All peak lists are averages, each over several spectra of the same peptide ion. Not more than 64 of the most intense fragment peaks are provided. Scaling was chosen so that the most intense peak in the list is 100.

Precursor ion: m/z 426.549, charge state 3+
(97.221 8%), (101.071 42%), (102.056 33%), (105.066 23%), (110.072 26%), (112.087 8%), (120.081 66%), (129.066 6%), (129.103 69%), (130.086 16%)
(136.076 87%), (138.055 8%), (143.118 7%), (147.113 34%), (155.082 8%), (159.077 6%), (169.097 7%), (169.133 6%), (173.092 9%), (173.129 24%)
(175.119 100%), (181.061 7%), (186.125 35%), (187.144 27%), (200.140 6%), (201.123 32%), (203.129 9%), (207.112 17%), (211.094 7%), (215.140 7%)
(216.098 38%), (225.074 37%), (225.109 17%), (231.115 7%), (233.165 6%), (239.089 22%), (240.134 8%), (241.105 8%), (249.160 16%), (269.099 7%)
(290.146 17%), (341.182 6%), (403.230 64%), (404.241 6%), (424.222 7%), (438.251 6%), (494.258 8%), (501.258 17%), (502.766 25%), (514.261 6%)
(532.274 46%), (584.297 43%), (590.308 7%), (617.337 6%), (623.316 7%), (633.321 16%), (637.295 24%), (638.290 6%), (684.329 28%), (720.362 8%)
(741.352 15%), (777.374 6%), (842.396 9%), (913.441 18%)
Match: ISQATGSTEIDR [confident]
Molecular formula: C51H88N16O22 | Theoretical neutral mass: 1276.6259 Da | Share of listed intensity explained: 30% | Source protein: Outer membrane protein assembly factor BamB (bamB, P77774) | Residues: 232-243 | Order not shown by the fragments: I1-S2, Q3-T5, G6-S7
Peak assignments:
175.119,y1 +R
290.146,y2 +D
403.230,y3 +I
532.274,y4 +E
633.321,y5 +T
777.374,y7 +GS
201.123,b2 +IS
514.261,y4-H2O
173.129,a2
101.071,Imm-Q
102.056,Imm-E
112.087,Imm-R-NH3

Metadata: Derived from Escherichia coli. MS2 fragmentation method: HCD.